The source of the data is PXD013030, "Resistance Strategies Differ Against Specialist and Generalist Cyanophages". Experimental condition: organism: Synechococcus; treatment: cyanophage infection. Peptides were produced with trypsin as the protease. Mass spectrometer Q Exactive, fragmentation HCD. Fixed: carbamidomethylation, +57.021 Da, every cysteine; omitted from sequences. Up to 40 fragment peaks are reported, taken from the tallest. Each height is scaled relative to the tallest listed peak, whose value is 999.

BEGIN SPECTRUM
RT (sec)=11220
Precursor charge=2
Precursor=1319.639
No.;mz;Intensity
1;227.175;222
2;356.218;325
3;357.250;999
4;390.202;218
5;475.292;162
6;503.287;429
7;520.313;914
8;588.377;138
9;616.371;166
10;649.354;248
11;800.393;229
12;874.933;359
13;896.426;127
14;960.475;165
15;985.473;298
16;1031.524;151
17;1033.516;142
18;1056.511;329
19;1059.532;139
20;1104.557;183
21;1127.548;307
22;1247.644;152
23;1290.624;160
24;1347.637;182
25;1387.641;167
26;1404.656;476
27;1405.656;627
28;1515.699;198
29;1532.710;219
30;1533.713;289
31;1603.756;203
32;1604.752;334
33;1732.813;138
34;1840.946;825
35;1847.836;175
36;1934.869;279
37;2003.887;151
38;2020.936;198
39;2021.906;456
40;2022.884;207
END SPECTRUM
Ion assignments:
357.250 y3 +PLK
520.313 y4 +Y
649.354 y5 +E
227.175 b2 +LL
356.218 b3 +E
503.287 b4 +F
616.371 b5 +L
1033.516 b9
1104.557 b10 +A
475.292 a4
588.377 a5
390.202 int. LEF
Putative peptide: LLEFLSSDQAQGGYAAANH[Oxidation]EYPLK, very low, 35%
Observed mass: 2637.263 Da